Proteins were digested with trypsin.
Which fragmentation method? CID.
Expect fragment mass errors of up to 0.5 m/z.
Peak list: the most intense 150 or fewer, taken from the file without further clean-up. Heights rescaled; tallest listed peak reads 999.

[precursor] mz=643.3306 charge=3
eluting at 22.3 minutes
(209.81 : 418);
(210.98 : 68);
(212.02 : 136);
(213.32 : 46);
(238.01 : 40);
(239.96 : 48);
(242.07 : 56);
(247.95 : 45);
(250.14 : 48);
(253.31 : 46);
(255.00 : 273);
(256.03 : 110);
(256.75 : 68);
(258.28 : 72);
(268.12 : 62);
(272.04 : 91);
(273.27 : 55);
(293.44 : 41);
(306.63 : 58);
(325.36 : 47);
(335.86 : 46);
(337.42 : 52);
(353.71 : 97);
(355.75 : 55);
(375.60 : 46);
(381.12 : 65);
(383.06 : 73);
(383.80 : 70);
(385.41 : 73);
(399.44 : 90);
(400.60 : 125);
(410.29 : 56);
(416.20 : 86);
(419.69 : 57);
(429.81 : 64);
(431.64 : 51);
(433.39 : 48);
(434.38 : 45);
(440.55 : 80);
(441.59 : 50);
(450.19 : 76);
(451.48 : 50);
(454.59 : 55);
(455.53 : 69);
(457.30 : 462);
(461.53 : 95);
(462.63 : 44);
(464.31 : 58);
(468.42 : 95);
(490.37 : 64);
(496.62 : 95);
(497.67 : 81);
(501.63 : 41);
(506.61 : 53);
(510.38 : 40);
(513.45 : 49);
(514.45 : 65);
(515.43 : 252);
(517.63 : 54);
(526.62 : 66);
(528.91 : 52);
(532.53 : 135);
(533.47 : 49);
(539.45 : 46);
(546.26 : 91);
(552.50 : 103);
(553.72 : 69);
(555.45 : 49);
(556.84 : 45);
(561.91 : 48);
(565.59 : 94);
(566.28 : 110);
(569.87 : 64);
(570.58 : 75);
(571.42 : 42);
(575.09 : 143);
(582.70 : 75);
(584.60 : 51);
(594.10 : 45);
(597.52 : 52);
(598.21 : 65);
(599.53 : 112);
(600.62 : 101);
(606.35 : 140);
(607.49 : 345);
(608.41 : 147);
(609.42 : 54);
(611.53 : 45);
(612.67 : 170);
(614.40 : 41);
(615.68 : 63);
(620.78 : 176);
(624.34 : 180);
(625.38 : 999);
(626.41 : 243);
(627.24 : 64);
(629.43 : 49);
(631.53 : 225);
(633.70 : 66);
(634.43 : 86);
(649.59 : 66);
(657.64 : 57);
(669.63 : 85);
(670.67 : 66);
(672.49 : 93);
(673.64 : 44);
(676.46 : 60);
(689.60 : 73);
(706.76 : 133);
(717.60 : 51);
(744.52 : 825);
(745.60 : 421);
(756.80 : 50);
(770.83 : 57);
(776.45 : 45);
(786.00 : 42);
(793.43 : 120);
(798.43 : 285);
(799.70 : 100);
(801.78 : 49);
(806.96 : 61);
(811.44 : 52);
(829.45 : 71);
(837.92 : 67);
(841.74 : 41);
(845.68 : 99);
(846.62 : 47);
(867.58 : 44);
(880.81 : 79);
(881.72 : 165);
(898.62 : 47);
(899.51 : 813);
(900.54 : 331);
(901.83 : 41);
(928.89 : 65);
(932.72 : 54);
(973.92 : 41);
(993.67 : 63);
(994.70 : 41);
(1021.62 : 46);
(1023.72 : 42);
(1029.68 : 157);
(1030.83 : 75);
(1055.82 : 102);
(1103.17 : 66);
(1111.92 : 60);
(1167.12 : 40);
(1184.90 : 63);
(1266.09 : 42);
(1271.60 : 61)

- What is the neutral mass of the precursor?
  The value is 1926.970 Da, the product of (m/z − 1.00728) and 3.

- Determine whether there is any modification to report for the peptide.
  No modification to report.

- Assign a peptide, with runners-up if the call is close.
  INDKVVETPSTPDAWQK, very high

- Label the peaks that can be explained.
  y_3 at 461.53 | y_9++ or y_4-NH3 at 515.43 | y_4 at 532.53 | y_4 M+1 at 533.47 | b_5-H2O at 552.50 | y_10++ at 566.28 | b_5 at 570.58 | b_6 at 669.63 | y_6 at 744.52 | y_6 M+1 at 745.60 | y_14++ at 793.43 | b_7 at 798.43 | y_7 at 845.68 | y_7 M+1 at 846.62 | b_8 at 899.51 | b_8 M+1 at 900.54 | y_8 at 932.72 | y_9 at 1029.68 | y_9 M+1 at 1030.83

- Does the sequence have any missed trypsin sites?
  Missed after K4; count 1.

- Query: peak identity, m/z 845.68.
  The signal at m/z 845.68 is annotated y_7: the last 7 residues (TPDAWQK), charge 1+.

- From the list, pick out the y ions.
  y3, y4, y6, y7, y8, y9, y10 and y14.